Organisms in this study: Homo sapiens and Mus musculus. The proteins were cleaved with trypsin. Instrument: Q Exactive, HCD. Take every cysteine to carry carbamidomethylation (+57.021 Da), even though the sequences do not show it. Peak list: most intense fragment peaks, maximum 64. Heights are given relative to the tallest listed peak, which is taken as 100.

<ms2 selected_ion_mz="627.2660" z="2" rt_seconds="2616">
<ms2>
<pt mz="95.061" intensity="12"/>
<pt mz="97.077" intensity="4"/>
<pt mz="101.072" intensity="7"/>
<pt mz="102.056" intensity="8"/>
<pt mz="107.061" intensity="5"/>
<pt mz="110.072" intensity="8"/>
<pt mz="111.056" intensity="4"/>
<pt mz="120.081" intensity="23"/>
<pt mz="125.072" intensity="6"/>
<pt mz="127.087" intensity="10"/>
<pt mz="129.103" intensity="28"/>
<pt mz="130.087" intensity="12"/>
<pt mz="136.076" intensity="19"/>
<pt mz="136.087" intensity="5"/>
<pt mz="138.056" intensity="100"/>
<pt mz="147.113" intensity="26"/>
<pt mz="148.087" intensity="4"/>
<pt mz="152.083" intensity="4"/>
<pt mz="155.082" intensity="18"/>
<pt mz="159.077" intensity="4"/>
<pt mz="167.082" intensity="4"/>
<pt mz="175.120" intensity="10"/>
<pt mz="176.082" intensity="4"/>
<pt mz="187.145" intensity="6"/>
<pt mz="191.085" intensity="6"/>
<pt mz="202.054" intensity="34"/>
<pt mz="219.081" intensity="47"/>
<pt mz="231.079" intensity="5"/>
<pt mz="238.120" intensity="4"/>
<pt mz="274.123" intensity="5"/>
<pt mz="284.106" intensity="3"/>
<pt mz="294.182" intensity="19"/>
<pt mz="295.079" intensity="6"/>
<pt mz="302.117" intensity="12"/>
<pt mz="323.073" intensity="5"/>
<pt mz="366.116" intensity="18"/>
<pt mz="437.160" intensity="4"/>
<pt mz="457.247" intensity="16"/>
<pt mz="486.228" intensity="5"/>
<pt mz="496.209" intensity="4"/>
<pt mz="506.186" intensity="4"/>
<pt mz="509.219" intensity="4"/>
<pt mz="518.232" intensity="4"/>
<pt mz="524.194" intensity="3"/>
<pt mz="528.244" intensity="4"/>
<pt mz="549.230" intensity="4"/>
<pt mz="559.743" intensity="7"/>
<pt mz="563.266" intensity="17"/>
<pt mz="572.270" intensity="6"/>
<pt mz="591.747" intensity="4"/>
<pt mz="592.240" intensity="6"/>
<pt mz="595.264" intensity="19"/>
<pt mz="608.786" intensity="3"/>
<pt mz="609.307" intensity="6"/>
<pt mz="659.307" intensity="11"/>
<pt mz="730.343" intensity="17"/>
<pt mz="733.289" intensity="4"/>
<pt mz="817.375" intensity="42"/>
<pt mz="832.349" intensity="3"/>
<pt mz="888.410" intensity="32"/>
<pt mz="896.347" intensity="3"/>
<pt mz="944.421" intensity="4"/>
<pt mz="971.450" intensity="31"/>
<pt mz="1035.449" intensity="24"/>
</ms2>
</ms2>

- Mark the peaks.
  147.113 [y1], 294.182 [y2], 457.247 [y3], 572.270 [y4], 659.307 [y5], 730.343 [y6], 817.375 [y7], 888.410 [y8], 1035.449 [y9], 518.232 [y9^2], 591.747 [y10^2], 219.081 [b2], 366.116 [b3], 129.103 [y1-H2O], 130.087 [y1-NH3], 971.450 [y9-CH4SO], 486.228 [y9-CH4SO^2], 509.219 [y9-H2O^2], 559.743 [y10-CH4SO^2], 155.082 [b2-CH4SO], 302.117 [b3-CH4SO], 733.289 [b8-CH4SO], 896.347 [b9-CH4SO], 191.085 [a2], 595.264 [precursor-CH4SO^2], 159.077 [int(AS)], 295.079 [int(M(+15.99)M(+15.99))], 120.081 [imm. F], 136.076 [imm. Y]

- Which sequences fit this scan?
  AM(+15.99)M(+15.99)ASASDYFK (high)

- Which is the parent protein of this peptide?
  Kelch-like protein 9 (KLHL9, Q9P2J3, Homo sapiens), residues 68 to 78; it is shared, with other genes numbering 1.

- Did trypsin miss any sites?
  Missed sites: 0.

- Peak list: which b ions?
  b2 and b3.